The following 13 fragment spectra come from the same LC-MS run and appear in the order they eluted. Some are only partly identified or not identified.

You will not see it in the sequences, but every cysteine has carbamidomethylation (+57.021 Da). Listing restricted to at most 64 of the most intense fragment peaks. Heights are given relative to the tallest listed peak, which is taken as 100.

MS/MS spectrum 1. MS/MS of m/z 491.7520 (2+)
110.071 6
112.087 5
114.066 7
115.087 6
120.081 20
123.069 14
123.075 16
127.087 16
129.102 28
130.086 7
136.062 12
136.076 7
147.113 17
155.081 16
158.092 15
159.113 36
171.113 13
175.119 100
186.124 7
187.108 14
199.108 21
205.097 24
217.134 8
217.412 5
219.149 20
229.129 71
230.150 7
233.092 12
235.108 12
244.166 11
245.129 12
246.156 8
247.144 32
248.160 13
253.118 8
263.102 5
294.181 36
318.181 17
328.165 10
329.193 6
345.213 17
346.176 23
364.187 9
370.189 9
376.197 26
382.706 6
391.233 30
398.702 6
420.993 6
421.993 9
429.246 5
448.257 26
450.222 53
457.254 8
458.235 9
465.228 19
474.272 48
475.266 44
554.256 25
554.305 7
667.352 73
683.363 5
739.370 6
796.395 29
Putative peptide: unassigned

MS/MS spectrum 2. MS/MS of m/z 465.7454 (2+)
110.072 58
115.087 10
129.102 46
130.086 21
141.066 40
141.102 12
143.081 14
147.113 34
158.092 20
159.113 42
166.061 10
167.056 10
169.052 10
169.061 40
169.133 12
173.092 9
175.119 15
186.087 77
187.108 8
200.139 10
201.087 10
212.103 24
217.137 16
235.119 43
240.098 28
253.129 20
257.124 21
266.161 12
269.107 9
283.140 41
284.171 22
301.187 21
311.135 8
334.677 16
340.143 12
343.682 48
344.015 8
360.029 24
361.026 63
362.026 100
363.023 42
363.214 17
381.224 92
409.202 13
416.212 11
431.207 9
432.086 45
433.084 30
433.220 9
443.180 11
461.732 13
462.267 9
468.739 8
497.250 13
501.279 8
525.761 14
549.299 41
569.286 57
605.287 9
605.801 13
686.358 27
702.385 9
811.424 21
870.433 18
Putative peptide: IMHSSVTR - 90%
Intensity explained: 17%; Cleavages seen: 5 of 7; Protein: FACT complex subunit POB3 (A0A0F7SLV7)
Peak identities:
110.072  H immonium
343.682  y6++
549.299  y5
686.358  y6
158.092  y1-NH3
217.137  a2
334.677  y6-H2O++
175.119  y1
409.202  y7++
462.267  y4

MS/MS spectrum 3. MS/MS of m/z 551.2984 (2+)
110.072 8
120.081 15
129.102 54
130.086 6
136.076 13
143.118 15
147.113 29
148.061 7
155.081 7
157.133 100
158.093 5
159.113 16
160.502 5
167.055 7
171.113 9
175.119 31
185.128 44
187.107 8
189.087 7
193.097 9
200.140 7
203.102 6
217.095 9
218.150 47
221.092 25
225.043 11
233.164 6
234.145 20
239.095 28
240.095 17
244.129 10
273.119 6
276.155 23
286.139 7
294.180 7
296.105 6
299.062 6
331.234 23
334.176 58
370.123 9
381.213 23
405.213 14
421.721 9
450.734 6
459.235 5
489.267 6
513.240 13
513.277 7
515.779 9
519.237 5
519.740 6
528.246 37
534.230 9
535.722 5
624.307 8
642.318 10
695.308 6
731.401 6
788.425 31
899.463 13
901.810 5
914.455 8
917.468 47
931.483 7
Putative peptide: GLK(+114.04)AVQDEK - 60%; alternatively anything else - 40%
Peak identities:
129.102  y1-H2O
147.113  y1
276.155  y2
143.118  a2
405.213  b7-NH3++
171.113  b2
914.455  y7-NH3
931.483  y7
130.086  y1-NH3
519.237  y4

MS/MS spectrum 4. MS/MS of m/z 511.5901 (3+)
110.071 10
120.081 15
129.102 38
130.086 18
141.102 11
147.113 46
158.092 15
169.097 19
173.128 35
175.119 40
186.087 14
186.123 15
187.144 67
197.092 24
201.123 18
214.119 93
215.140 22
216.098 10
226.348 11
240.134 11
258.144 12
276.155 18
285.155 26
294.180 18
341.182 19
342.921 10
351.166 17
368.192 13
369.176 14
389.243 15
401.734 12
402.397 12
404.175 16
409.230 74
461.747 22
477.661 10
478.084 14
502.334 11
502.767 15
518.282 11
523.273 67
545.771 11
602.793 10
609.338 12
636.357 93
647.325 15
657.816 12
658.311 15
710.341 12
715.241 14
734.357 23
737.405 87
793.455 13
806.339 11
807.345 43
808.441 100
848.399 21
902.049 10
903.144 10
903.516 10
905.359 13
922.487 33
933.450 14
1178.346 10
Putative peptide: none found
Seems to contain ions of: VNATLNPHR (2+, m/z 511.28): y1 175.119, b2 214.119, b3 285.155, y3 409.230, y4 523.273, y5 636.357, y6 737.405, y7 808.441, y8 922.487

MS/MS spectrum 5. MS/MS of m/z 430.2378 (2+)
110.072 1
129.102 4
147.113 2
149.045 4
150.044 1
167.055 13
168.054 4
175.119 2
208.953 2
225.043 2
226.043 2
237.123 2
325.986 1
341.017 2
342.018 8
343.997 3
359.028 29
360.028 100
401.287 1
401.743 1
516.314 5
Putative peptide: TYHTPLK - 30%; alternatively anything else - 70%
Peak identities:
129.102  y1-H2O
237.123  a2
147.113  y1
110.072  H immonium

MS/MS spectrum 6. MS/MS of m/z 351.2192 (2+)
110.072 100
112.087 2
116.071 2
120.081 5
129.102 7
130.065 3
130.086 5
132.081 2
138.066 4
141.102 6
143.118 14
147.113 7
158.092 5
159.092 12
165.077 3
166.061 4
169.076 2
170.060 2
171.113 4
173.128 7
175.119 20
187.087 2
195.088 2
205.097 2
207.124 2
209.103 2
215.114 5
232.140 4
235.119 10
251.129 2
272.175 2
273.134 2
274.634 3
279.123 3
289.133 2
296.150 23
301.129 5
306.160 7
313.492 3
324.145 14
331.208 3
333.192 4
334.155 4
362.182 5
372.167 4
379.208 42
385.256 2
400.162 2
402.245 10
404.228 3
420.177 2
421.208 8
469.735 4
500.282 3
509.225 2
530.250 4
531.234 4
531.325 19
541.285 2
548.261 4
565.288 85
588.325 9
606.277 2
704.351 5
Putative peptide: unassigned

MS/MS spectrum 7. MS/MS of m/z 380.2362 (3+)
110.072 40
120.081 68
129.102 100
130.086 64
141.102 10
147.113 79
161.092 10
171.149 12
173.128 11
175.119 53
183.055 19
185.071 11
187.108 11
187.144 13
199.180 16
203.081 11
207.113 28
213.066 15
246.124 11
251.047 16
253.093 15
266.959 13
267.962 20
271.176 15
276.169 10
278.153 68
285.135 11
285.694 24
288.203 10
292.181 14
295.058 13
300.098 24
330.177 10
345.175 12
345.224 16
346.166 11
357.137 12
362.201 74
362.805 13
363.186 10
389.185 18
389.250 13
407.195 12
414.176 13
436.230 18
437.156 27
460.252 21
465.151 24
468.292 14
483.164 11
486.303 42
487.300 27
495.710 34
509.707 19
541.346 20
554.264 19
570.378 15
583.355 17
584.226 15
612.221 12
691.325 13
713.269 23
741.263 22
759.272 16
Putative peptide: LLK(+114.04)SPPTIR - 90%
Intensity explained: 13%; Cleavages seen: 5 of 8; Protein: Arginase (A0A0F7SQM5)
Peak identities:
175.119  y1
486.303  y4
583.355  y5
199.180  a2
271.176  y2-NH3
292.181  y5++
468.292  y4-H2O
389.250  y3
288.203  y2

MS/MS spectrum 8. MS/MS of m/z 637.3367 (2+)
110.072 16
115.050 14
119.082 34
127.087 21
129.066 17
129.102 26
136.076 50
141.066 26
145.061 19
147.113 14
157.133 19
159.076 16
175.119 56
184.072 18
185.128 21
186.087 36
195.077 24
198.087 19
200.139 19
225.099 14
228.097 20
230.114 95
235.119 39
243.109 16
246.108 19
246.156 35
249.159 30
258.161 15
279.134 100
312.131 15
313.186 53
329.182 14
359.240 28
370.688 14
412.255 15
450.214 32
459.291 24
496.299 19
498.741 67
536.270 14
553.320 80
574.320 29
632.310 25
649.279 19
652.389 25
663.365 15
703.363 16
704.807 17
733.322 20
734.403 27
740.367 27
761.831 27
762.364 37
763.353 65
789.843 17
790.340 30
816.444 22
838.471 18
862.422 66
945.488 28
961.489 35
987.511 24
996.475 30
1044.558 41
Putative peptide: ALQVVMNQTGGR - 90%
Intensity explained: 20%; Cleavages seen: 6 of 11; Protein: Sulfate adenylyltransferase (MET3, A0A0F7SWR0)
Peak identities:
862.422  y8
763.353  y7
175.119  y1
313.186  b3
961.489  y9
632.310  y6
185.128  b2
157.133  a2
412.255  b4
536.270  y10-H2O++

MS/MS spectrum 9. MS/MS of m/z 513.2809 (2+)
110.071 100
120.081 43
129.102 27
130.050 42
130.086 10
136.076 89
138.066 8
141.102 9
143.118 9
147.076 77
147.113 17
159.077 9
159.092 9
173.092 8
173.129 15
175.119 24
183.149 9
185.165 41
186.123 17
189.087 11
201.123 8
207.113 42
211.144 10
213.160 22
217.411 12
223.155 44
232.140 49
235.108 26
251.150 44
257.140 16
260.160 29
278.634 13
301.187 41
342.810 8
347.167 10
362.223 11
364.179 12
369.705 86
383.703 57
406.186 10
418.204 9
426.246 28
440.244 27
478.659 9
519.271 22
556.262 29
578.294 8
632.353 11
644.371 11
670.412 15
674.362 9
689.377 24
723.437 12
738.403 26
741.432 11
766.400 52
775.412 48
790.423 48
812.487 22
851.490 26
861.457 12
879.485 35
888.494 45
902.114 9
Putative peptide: HFRDPLLQ - 70%; alternatively anything else - 30%
Peak identities:
110.071  H immonium
147.076  y1
383.703  b6++
766.400  b6
888.494  y7
120.081  F immonium
130.050  y1-NH3
879.485  b7
260.160  y2
556.262  b4
440.244  b7++
738.403  a6
851.490  a7
257.140  a2
278.634  b4++
741.432  y6

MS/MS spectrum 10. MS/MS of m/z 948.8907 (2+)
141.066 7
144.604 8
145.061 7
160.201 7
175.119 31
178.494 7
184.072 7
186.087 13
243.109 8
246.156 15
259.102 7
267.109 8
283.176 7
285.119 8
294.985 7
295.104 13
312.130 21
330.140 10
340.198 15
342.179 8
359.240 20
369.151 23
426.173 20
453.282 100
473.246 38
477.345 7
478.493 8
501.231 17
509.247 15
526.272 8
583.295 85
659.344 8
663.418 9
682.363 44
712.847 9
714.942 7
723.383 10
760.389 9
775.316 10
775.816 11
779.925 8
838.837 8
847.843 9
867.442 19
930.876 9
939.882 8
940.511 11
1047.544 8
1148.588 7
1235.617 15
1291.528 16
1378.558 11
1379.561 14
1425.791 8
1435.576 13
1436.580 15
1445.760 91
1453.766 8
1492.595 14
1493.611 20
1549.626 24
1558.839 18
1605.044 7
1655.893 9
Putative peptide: unassigned

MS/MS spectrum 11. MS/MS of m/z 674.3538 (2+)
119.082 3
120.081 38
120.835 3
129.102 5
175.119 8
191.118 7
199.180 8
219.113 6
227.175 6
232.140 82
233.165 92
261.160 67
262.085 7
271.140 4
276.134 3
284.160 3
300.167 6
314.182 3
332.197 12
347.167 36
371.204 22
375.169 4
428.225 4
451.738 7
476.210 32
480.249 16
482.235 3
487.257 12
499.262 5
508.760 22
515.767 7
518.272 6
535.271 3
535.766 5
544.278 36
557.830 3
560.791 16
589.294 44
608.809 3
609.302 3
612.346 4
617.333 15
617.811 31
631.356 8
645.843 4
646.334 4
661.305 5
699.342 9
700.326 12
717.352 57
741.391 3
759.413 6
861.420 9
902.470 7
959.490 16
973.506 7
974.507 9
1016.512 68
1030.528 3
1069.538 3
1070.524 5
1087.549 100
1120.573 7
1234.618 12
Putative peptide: none found
Seems to contain ions of: LIFAGKQLEDGR (2+, m/z 673.87): y1 175.119, b2 227.175, y2 232.140, y3 347.167, y4 476.210, y5 589.294, y6 717.352, y8 902.470, y9 973.506, y10 1120.573

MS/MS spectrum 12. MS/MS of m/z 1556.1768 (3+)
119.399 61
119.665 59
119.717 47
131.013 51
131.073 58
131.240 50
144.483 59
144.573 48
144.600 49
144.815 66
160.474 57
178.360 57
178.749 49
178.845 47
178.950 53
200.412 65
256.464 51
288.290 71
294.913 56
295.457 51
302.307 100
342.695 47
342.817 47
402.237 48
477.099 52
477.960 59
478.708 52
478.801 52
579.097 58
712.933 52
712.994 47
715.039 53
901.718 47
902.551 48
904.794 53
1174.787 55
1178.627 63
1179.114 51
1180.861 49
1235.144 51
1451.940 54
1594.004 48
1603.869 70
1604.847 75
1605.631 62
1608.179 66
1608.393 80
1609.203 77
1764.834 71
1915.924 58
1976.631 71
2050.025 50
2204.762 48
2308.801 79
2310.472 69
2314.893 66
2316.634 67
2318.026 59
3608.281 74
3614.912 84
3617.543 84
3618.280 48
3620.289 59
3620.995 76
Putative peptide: unknown

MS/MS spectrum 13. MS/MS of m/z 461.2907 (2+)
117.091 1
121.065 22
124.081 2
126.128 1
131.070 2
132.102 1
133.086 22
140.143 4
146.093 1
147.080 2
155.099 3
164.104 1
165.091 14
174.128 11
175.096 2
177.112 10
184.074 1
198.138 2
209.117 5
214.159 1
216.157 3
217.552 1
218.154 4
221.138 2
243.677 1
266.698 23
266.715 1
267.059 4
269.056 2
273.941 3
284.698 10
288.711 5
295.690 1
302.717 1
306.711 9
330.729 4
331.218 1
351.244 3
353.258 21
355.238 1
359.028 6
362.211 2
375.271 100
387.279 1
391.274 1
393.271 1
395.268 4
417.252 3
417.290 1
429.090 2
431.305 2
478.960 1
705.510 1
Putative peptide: not identified

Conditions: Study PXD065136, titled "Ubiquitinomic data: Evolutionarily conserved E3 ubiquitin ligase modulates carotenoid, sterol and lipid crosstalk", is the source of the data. organism=Phaffia rhodozyma. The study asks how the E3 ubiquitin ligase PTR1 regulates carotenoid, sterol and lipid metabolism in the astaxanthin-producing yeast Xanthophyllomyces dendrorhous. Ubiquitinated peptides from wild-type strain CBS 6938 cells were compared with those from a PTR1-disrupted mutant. Proteins were extracted from 12 h cultures in urea buffer, alkylated with iodoacetamide, digested with trypsin and desalted on C18. K-ε-GG peptides were enriched by antibody. Analysis used nanoLC C18 on a Q Exactive HF-X in positive mode, DDA top20 with HCD. Sample conditions: strain: CBS 6938; genotype: wild type; material: cells; time: 12 h culture; extract: K-ε-GG ubiquitin remnant peptide enrichment. Peptides were generated by digestion with trypsin. Fragmentation: HCD; instrument: Q Exactive HF-X.